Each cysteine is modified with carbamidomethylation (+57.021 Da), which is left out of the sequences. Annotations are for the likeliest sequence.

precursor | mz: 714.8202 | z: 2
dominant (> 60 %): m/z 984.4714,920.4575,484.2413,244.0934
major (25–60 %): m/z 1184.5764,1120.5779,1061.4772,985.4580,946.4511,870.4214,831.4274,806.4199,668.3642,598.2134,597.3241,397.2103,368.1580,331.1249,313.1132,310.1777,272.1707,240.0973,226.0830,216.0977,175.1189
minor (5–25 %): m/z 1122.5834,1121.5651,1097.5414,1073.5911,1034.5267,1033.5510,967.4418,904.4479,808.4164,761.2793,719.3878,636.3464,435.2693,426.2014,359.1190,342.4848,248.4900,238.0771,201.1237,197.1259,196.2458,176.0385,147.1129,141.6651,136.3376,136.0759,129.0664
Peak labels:
| m/z | ion |
|---|---|
| 136.0759 | imm(Y) |
| 147.1129 | y1 |
| 240.0973 | b2 |
| 310.1777 | y2 |
| 359.1190 | int. QDD |
| 368.1580 | b3 |
| 397.2103 | y3 |
| 484.2413 | y4 |
| 597.3241 | y5 |
| 598.2134 | b5 |
| 668.3642 | y6 |
| 761.2793 | b6 |
| 831.4274 | y7 |
| 946.4511 | y8 |
| 1061.4772 | y9 |
Matches:
  [Gln->pyro-Glu]-QQQDDYAISSYK 99%
Modified residues: cyclisation to pyroglutamate on the N-terminus; Monoisotopic mass: 1427.6205 Da; Precursor mass error: +3.7 ppm; Intensity explained: 39%; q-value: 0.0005

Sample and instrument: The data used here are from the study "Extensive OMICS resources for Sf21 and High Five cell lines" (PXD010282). The study's record names Spodoptera frugiperda and Trichoplusia ni. The sample: strain: High Five; material: cells; extract: tryptic peptides, high pH reversed-phase prefractionated; method: MaxQuant Andromeda peak list, HCD FTMS. The peptides result from digestion with trypsin. Processing: isotope clusters collapsed and converted to charge 1; other peaks left as measured.